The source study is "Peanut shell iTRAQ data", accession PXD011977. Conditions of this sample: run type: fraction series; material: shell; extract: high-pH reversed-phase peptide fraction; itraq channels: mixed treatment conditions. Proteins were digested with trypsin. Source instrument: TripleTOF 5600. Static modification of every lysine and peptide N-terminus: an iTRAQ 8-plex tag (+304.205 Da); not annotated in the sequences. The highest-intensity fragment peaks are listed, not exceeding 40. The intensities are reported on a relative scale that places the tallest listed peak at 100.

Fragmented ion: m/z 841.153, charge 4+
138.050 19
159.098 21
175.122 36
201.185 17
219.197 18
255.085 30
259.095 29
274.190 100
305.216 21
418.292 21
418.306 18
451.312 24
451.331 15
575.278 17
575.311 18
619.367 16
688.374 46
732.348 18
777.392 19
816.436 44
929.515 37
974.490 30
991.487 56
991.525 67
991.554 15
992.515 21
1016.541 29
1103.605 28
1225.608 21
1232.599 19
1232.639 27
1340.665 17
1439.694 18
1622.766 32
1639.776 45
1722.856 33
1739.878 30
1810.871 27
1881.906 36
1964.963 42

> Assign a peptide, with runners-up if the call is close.
ISGGAWDPHDVNSVAATFESSLQLWDVR
Certainty: 99%

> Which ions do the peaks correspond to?
- 274.190: y2
- 991.525: b7
- 688.374: y5
- 816.436: y6
- 1964.963: b17-18
- 929.515: y7
- 175.122: y1
- 1881.906: b16
- 1722.856: b14-17
- 1622.766: b13-18
- 1739.878: b14
- 1016.541: y8
- 1103.605: y9
- 1232.639: y10
- 1810.871: b15
- 418.292: b1
- 1225.608: b9
- 777.392: b12(2+)
- 1439.694: b11
- 732.348: y12-17(2+)
- 1340.665: b10
- 619.367: b4